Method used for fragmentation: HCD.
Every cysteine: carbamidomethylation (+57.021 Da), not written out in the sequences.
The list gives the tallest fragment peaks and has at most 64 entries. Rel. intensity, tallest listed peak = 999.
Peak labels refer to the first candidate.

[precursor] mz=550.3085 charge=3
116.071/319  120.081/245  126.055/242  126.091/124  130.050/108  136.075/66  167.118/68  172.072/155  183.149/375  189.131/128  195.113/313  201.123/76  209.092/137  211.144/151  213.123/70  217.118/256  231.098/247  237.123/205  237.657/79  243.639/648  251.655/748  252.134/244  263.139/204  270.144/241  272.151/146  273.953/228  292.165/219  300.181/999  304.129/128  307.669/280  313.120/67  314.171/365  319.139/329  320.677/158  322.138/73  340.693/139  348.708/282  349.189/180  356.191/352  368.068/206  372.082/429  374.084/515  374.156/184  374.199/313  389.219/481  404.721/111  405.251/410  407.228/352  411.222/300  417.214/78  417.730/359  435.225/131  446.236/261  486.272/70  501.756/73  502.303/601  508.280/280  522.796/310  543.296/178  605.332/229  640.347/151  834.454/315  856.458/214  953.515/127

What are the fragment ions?
217.118,y2
314.171,y3
411.222,y4
508.280,y5
605.332,y6
856.458,y9
953.515,y10
211.144,b2
405.251,b4
502.303,b5
183.149,a2
252.134,int(PPG)
292.165,int(PPP)
349.189,int(PPPG)
389.219,int(PPPP)
486.272,int(PPPPP)
543.296,int(PPPPPG)

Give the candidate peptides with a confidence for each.
#1 PIPPPPPPPPGPPPPPT - very high

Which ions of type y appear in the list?
y2, y3, y4, y5, y6, y9 and y10.

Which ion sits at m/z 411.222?
The signal at m/z 411.222 is annotated y4: the last 4 residues (PPPT), charge 1+.

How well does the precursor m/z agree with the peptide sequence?
The calculated m/z is 550.3081, so the error is +0.7 ppm.